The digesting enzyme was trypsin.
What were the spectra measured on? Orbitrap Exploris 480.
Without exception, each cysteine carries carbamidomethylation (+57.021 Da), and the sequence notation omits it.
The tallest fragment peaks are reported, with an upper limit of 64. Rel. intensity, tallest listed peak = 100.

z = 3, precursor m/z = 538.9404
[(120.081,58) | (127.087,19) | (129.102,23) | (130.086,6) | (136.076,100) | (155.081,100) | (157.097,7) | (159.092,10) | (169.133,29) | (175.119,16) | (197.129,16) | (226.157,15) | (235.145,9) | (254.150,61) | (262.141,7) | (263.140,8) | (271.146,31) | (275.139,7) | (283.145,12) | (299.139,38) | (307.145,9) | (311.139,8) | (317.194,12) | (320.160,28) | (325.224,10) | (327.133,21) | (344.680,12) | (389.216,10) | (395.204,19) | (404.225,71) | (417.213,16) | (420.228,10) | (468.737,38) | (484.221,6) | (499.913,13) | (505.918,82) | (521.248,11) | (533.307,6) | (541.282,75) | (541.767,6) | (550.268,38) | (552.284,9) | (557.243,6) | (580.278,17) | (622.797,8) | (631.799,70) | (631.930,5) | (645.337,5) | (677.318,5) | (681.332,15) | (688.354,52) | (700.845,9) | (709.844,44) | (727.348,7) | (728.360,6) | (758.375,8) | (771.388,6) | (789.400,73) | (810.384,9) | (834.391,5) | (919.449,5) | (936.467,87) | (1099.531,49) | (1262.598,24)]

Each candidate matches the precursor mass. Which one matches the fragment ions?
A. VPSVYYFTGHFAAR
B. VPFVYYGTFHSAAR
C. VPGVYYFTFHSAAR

C, i.e. VPGVYYFTFHSAAR. Compare the matched b and y ions: 5 for A, 12 for B and 20 for C.

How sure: 0.99
Explained peaks: 120.081 immonium F; 127.087 PG-28 internal; 129.102 GV-28 internal; 136.076 immonium Y; 155.081 PG internal; 157.097 GV internal; 169.133 a2; 175.119 y1; 197.129 b2; 226.157 a3; 235.145 VY-28 internal; 254.150 b3; 262.141 y5-18^2; 263.140 VY internal; 271.146 y5^2; 283.145 YF-28 internal; 299.139 YY-28 internal; 311.139 YF internal; 317.194 y3; 320.160 GVY internal; 327.133 YY internal; 344.680 y6^2; 395.204 y7^2; 404.225 y4; 417.213 PGVY internal; 468.737 y8^2; 505.918 y13^3; 541.282 y5; 550.268 y9^2; 580.278 PGVYY internal; 622.797 y10-18^2; 631.799 y10^2; 681.332 y11^2; 688.354 y6; 700.845 y12-18^2; 709.844 y12^2; 727.348 PGVYYF internal; 758.375 y13^2; 771.388 y7-18; 789.400 y7; 919.449 y8-17; 936.467 y8; 1099.531 y9; 1262.598 y10